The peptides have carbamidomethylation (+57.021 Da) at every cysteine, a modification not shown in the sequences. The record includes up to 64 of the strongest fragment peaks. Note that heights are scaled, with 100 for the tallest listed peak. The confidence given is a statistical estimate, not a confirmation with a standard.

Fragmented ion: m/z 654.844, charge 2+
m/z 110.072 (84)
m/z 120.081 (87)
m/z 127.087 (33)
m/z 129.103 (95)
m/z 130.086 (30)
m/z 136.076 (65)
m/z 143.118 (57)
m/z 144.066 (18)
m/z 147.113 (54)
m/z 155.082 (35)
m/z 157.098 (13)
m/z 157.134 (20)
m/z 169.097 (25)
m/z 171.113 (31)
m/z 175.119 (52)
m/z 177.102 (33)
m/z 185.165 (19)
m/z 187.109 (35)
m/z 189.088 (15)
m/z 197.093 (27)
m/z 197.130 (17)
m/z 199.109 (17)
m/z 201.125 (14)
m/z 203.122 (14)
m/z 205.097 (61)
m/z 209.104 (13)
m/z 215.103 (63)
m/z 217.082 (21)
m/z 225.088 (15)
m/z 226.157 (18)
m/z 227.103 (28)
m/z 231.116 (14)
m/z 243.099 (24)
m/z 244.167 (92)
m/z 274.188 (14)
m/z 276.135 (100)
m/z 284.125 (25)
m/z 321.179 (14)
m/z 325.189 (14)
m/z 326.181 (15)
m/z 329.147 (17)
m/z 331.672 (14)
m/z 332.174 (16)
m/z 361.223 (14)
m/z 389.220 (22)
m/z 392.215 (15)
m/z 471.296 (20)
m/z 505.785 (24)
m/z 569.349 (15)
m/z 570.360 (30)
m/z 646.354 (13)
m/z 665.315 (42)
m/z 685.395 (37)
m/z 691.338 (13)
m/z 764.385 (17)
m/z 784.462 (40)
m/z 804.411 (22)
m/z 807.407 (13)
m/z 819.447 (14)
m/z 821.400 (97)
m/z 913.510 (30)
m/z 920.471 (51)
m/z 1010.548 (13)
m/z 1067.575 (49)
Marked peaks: {"120.08": "Imm-F", "129.10": "y1-H2O", "130.09": "y1-NH3", "147.11": "y1", "177.10": "a2", "205.10": "b2", "276.14": "b3", "321.18": "y3", "361.22": "a4", "389.22": "b4", "392.22": "y4", "665.32": "y7", "764.39": "y8", "821.40": "y9", "920.47": "y10"}
First choice: GFALVGVGSEASSK
Certainty: 99%
Molecular formula: C57H93N15O20; Share of listed intensity explained: 36%; Measured neutral mass: 1307.673 Da; Residues the ladder does not order: G1-F2, G8-E10

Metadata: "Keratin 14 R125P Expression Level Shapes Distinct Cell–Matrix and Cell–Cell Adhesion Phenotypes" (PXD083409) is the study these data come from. The specimen is from Homo sapiens. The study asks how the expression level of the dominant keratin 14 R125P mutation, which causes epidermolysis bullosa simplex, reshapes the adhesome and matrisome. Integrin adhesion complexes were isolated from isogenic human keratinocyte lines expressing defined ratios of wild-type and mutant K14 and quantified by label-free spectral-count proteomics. Conditions of this sample: material: integrin adhesion complexes from keratinocytes; time: 72 h culture; extract: DTBP-crosslinked integrin adhesion complex isolation, in-gel trypsin digestion. Cleavage enzyme: trypsin. Spectra from Q Exactive HF.